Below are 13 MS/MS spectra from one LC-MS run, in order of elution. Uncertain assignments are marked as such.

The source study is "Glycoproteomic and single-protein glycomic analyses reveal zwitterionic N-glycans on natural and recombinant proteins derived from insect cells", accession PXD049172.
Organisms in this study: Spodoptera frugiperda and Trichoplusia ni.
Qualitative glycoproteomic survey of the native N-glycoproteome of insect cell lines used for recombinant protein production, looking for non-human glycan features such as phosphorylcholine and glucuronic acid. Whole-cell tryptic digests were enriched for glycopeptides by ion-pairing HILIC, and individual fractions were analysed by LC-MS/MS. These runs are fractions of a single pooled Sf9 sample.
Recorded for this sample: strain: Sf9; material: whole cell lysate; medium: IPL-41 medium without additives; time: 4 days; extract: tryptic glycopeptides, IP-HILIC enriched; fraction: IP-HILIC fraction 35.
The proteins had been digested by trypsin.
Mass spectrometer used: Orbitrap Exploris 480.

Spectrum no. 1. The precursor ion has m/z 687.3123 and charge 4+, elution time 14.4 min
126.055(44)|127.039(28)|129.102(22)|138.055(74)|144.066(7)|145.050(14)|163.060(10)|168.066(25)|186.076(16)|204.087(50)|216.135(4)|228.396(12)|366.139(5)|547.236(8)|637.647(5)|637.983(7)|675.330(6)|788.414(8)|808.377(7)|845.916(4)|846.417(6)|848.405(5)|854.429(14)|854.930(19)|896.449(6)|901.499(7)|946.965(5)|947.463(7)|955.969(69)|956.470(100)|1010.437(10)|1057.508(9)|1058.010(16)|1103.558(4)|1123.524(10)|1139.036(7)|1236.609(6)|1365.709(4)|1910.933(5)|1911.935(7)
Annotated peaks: 956.470 Y1++ M+1, 138.055 ox HexNAc fragment, 955.969 Y1++, 204.087 ox HexNAc, 168.066 ox HexNAc-2H2O, 854.930 Y0++ M+1, 1058.010 Y2++ M+1, 186.076 ox HexNAc-H2O, 854.429 Y0++, 1057.508 Y2++, 788.414 b7+, 547.236 b5+, 144.066 ox HexNAc fragment, 637.983 Y1+++ M+1, 1911.935 Y1+ M+1, 901.499 b8+, 675.330 b6+, 637.647 Y1+++, 366.139 ox HexHexNAc, 1910.933 Y1+, 216.135 b2+, 1103.558 b10+
Peptide: SKDTDKLLSDTN(HexNAc2Hex3Fuc1)NTR
Confidence in the match: highly likely
Competing matches: none found
Modifications: an N-glycan of composition HexNAc2Hex3Fuc1 on N12
Molecular formula: C108H184N24O58
Monoisotopic mass: 2745.2186 Da
Neutral mass: 2745.220 Da

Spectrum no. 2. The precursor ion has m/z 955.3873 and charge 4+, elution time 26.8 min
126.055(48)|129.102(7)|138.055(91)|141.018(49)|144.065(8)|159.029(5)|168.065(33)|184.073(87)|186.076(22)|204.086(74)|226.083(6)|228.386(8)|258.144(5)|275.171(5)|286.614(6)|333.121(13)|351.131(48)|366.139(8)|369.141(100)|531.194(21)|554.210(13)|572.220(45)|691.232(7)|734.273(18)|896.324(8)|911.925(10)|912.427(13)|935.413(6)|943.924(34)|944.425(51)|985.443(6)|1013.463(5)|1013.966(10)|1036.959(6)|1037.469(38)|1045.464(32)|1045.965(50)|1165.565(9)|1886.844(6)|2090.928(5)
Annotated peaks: 138.055 ox HexNAc fragment, 204.086 ox HexNAc, 944.425 Y0++ M+1, 1045.965 Y1++ M+1, 1037.469 y9+, 943.924 Y0++, 168.065 ox HexNAc-2H2O, 1045.464 Y1++, 186.076 ox HexNAc-H2O, 1165.565 y10+, 366.139 ox HexHexNAc, 144.065 ox HexNAc fragment, 129.102 y1-H2O+, 1886.844 Y0+, 275.171 y2+, 258.144 y2-NH3+
Peptide: N(HexNAc4Hex6Fuc1)MTEM(ox)VKPC(cam)FSAAEQK with an M+1 precursor
Confidence in the match: highly likely
Competing matches: none found
Modifications: an N-glycan of composition HexNAc4Hex6Fuc1 on N1, oxidation on M5 and carbamidomethylation on C9
Molecular formula: C152H249N25O81S3
Monoisotopic mass: 3816.5296 Da
Neutral mass: 3817.520 Da (M+1 peak)

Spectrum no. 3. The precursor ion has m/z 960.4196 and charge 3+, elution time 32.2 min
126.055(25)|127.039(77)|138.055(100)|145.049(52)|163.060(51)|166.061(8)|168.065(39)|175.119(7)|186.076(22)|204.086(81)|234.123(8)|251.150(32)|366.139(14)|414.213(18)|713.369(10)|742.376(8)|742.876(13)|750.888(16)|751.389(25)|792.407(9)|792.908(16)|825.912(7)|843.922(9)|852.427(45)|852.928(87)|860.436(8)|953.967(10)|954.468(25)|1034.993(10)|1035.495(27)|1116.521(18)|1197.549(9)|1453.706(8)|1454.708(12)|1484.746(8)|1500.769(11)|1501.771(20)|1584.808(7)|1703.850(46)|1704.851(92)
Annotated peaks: 138.055 ox HexNAc fragment, 1704.851 Y1+ M+1, 852.928 Y1++ M+1, 204.086 ox HexNAc, 1703.850 Y1+, 852.427 Y1++, 168.065 ox HexNAc-2H2O, 251.150 b2+, 751.389 Y0++ M+1, 186.076 ox HexNAc-H2O, 1501.771 Y0+ M+1, 414.213 b3+, 750.888 Y0++, 366.139 ox HexHexNAc, 1500.769 Y0+, 953.967 Y2++, 713.369 y6+, 1034.993 Y3++, 860.436 y7+, 175.119 y1+
Peptide: LHYLN(HexNAc2Hex6)FSHNSIR
Confidence in the match: highly likely
Competing matches: none found
Modifications: an N-glycan of composition HexNAc2Hex6 on N5
Molecular formula: C120H187N23O58
Monoisotopic mass: 2878.2390 Da
Neutral mass: 2878.237 Da

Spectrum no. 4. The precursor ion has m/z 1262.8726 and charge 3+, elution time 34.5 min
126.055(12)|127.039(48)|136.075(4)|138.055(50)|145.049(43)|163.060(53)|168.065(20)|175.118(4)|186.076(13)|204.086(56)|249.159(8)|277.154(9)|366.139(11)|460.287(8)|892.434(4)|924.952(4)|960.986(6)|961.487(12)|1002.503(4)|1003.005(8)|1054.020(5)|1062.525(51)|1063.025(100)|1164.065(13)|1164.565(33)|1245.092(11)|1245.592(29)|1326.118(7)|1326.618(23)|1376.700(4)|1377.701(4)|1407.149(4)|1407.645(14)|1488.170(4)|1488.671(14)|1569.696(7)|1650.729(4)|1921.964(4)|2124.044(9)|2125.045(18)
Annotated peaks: no ion series assigned
Peptide: no reliable match
Neutral mass: 3785.596 Da

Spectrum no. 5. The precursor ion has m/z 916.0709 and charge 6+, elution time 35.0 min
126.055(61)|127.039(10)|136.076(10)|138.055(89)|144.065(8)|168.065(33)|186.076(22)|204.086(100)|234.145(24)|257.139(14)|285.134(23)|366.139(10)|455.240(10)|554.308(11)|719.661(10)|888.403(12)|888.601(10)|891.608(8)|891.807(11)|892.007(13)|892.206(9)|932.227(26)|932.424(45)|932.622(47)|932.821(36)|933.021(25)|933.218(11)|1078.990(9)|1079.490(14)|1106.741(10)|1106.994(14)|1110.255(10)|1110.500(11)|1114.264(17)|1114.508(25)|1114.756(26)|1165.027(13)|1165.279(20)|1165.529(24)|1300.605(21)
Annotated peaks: no ion series assigned
Peptide: not identified
Neutral mass: 5490.382 Da

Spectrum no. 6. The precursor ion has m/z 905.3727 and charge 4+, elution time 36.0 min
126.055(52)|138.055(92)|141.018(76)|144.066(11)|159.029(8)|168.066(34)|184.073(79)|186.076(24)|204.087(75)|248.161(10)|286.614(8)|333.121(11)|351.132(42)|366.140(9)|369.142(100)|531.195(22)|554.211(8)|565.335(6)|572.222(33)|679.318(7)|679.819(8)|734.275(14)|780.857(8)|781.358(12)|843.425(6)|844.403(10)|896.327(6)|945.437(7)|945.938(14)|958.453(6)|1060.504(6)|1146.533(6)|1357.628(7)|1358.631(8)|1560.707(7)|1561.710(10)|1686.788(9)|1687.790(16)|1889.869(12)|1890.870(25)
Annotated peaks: 138.055 ox HexNAc fragment, 204.087 ox HexNAc, 168.066 ox HexNAc-2H2O, 1890.870 Y1+ M+1, 186.076 ox HexNAc-H2O, 1687.790 Y0+ M+1, 945.938 Y1++ M+1, 1889.869 Y1+, 144.066 ox HexNAc fragment, 248.161 y2+, 1686.788 Y0+, 366.140 ox HexHexNAc, 1358.631 y12+ M+1, 679.819 y12++ M+1, 1357.628 y12+, 945.437 Y1++, 679.318 y12++, 1146.533 y10+, 843.425 y7+, 565.335 y5+, 958.453 y8+
Peptide: LTDPN(HexNAc4Hex6Fuc1)STDYDFAVTK with an M+1 precursor
Confidence in the match: highly likely
Competing matches: none found
Modifications: an N-glycan of composition HexNAc4Hex6Fuc1 on N5
Molecular formula: C148H233N21O82
Monoisotopic mass: 3616.4708 Da
Neutral mass: 3617.462 Da (M+1 peak)

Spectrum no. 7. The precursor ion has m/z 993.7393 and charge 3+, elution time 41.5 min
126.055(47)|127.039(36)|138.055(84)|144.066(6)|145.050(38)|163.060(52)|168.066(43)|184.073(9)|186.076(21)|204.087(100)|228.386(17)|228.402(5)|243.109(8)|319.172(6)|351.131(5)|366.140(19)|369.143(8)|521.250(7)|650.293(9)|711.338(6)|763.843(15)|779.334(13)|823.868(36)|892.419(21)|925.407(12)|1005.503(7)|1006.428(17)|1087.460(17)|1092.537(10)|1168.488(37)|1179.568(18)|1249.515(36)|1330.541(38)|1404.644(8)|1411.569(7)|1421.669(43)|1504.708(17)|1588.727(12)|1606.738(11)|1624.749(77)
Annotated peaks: no ion series assigned
Peptide: no peptide assigned
Neutral mass: 2978.196 Da

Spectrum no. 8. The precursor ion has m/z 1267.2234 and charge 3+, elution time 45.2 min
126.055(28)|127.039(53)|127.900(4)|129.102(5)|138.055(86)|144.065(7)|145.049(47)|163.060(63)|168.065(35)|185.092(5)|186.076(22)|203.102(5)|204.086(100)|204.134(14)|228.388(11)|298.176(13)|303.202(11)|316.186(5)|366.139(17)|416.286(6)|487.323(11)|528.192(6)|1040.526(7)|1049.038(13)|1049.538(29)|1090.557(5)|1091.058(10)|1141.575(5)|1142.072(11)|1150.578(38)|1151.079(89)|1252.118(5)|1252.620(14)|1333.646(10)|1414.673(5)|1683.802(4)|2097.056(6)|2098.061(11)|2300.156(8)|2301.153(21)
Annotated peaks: 204.086 ox HexNAc, 1151.079 Y1++ M+1, 138.055 ox HexNAc fragment, 1150.578 Y1++, 168.065 ox HexNAc-2H2O, 1049.538 Y0++ M+1, 186.076 ox HexNAc-H2O, 2301.153 Y1+ M+1, 366.139 ox HexHexNAc, 1252.620 Y2++ M+1, 204.134 y2+, 298.176 b3-H2O+, 1049.038 Y0++, 487.323 y5+, 303.202 y3+, 2098.061 Y0+ M+1, 2300.156 Y1+, 144.065 ox HexNAc fragment, 416.286 y4+, 528.192 ox Hex2HexNAc, 2097.056 Y0+, 1252.118 Y2++, 203.102 b2+, 316.186 b3+, 129.102 y1-H2O+, 185.092 b2-H2O+
Peptide: TTLVDNNTWNNSHIALVGK and an N-glycan of composition HexNAc2Hex8 (+1702.581 Da), position not fixed by the fragments
Confidence in the match: highly likely
Competing matches: none found
Neutral mass: 3798.648 Da

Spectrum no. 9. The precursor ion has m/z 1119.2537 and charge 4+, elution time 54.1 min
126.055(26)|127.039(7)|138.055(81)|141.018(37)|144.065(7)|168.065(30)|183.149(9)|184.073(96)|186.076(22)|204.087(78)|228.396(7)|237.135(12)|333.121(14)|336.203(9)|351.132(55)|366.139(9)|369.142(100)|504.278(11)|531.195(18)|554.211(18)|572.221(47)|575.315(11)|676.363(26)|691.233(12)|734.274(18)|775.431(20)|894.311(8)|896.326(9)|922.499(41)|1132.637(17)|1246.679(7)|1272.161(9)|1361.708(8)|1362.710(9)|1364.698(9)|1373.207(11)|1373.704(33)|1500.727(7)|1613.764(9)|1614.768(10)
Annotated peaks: no ion series assigned
Peptide: unknown
Neutral mass: 4472.986 Da

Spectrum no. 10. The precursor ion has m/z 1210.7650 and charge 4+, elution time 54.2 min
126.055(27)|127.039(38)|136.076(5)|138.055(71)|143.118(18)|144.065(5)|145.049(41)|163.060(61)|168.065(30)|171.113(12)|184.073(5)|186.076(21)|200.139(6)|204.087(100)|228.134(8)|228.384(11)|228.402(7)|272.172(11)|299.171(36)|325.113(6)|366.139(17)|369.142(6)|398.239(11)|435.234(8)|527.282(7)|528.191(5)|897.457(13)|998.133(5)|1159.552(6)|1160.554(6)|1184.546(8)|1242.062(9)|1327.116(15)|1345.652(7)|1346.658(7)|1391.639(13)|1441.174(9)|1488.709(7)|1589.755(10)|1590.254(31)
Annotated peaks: no ion series assigned
Peptide: no peptide assigned
Neutral mass: 4839.031 Da

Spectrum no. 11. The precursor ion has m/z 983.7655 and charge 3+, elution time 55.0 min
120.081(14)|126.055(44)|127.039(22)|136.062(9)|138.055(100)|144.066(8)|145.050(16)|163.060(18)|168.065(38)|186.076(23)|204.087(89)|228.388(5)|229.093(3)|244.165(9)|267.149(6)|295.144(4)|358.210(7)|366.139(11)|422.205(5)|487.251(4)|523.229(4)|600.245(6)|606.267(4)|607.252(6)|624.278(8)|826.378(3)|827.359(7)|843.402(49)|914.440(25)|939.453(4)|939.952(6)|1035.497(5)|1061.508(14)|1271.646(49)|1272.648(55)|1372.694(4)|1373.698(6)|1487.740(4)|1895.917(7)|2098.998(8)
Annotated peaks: no ion series assigned
Peptide: no peptide assigned
Neutral mass: 2948.275 Da

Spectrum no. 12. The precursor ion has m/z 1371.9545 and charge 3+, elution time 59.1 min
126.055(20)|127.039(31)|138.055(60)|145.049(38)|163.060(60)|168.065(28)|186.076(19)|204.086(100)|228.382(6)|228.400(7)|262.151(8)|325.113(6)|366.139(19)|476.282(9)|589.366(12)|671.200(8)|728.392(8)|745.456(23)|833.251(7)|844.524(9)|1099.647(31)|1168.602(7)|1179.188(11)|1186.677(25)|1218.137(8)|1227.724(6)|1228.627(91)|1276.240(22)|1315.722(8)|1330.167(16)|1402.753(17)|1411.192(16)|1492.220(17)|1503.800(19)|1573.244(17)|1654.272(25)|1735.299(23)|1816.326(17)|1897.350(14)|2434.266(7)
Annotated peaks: no ion series assigned
Peptide: no confident match
Neutral mass: 4112.842 Da

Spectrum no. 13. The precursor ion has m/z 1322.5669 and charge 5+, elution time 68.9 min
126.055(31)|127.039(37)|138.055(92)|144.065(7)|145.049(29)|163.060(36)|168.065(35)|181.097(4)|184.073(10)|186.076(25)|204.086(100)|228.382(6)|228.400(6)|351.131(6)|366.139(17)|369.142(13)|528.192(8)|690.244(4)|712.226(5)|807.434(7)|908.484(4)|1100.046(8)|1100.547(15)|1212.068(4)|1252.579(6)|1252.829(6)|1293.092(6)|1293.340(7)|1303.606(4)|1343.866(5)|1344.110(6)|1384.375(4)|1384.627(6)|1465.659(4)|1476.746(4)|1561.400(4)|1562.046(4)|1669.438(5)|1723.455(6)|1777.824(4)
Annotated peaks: no ion series assigned
Peptide: unassigned
Neutral mass: 6607.798 Da